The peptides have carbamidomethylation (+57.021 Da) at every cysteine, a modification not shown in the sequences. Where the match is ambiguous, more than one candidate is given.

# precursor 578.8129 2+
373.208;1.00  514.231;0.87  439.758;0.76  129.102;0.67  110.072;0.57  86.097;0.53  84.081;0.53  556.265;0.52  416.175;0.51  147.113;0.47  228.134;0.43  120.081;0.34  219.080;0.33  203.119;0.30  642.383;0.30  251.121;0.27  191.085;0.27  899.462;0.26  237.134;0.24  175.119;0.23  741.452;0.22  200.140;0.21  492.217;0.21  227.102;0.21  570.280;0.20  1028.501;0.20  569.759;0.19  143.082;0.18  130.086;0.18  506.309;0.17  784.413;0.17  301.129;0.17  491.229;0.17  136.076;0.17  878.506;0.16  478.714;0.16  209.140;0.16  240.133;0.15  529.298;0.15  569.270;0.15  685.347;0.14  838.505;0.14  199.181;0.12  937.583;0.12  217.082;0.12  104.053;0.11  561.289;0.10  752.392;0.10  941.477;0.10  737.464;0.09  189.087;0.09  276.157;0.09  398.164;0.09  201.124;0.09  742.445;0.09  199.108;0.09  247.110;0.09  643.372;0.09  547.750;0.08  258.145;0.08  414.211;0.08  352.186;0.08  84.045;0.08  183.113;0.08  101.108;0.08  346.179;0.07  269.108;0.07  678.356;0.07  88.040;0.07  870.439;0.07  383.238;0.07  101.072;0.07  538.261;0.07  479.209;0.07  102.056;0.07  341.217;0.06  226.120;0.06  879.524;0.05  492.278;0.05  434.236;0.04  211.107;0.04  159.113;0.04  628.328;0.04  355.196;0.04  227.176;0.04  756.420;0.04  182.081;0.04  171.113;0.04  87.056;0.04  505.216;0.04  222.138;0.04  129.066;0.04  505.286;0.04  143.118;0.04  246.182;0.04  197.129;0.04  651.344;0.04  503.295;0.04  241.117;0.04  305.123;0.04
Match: FMHVLGVPEK
How sure: near certain, 99%
Chemical formula: C54H85N13O13S
Precursor mass error: +0.2 ppm
Matched intensity: 45%
Cleavages seen: 8 of 9
Protein: Ubiquitin carboxyl-terminal hydrolase (PSYICH_LOCUS13794, A0A9P0GJK8)
Protein positions: 18-27
Precursor neutral mass: 1155.611 Da
Residues the ladder does not order: F1-M2
Explained peaks: 147.11 [y1+] | 276.16 [y2+] | 373.21 [y3+] | 529.30 [y5+] | 642.38 [y6+] | 741.45 [y7+] | 878.51 [y8+] | 439.76 [y8++] | 416.18 [b3+] | 628.33 [b5+] | 685.35 [b6+] | 784.41 [b7+] | 129.10 [y1-H2O+] | 130.09 [y1-NH3+] | 258.15 [y2-H2O+] | 355.20 [y3-H2O+] | 398.16 [b3-H2O+] | 251.12 [a2+] | 756.42 [a7+] | 84.05 [imm E-H2O] | 84.08 [imm K-NH3] | 86.10 [imm L/I] | 101.11 [imm K] | 102.06 [imm E] | 104.05 [imm M] | 110.07 [imm H] | 120.08 [imm F]
Likely co-fragmented peptide: KEFTLEFSR, 2+, precursor 578.81. Ions: 175.12 [y1+] | 538.26 [y4+] | 651.34 [y5+] | 752.39 [y6+] | 899.46 [y7+] | 1028.50 [y8+]

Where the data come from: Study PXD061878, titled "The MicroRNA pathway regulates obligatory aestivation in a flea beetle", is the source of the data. The biological source of the sample is Psylliodes chrysocephalus. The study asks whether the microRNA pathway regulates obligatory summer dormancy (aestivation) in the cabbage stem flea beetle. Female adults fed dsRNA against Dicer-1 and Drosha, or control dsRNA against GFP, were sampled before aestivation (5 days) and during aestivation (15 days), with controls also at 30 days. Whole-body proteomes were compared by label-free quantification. Recorded for this sample: material: whole body, adult females (pool of 4). The digesting enzyme was trypsin. Instrument: Q Exactive, HCD.